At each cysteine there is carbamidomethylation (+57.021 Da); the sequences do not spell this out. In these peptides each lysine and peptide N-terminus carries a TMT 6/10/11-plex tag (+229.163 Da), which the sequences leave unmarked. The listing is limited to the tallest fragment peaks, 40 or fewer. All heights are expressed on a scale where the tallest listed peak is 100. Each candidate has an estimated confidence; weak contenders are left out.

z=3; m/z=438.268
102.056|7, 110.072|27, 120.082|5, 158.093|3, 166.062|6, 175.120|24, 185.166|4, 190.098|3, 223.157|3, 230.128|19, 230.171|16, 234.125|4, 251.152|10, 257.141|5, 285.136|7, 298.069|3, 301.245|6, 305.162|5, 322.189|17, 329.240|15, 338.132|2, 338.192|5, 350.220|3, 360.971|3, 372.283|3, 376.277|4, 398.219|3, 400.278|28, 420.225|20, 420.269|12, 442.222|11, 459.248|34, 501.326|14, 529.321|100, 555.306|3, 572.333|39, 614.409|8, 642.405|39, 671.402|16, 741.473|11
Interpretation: VAEIVIHFR
Reliability: almost certain, 99%
Mods: only the fixed ones | Molecular formula: C59[13C]4H102N15[15N]O14 | Explained intensity: 88% | Cleavages seen: 8 of 8 | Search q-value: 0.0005 | From protein: Glucose-6-phosphate 1-dehydrogenase (zwf3, Q0JY26) | Residues: 342-350 | Residues the ladder does not order: none
Annotated peaks:
102.056|7 "imm. E", 110.072|27 "imm. H", 120.082|5 "imm. F", 158.093|3 "y1-NH3", 166.062|6 "?", 175.120|24 "y1", 185.166|4 "?", 190.098|3 "?", 223.157|3 "internal IH-CO", 230.128|19 "y3^2", 230.171|16 "intact tag", 234.125|4 "?", 251.152|10 "internal IH", 257.141|5 "internal HF-CO", 285.136|7 "internal HF", 298.069|3 "?", 301.245|6 "a1", 305.162|5 "y2-NH3", 322.189|17 "y2", 329.240|15 "b1", 338.132|2 "?", 338.192|5 "?", 350.220|3 "internal VIH", 360.971|3 "?", 372.283|3 "a2", 376.277|4 "?", 398.219|3 "internal IHF", 400.278|28 "b2", 420.225|20 "?", 420.269|12 "?", 442.222|11 "y3-NH3", 459.248|34 "y3", 501.326|14 "a3", 529.321|100 "b3", 555.306|3 "y4-NH3", 572.333|39 "y4", 614.409|8 "a4", 642.405|39 "b4", 671.402|16 "y5", 741.473|11 "b5"

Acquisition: This sample is of Cupriavidus necator H16 origin. The digest was prepared with trypsin. What were the spectra measured on? Q Exactive. Fragments with a clear isotope pattern were recalculated as singly charged ions.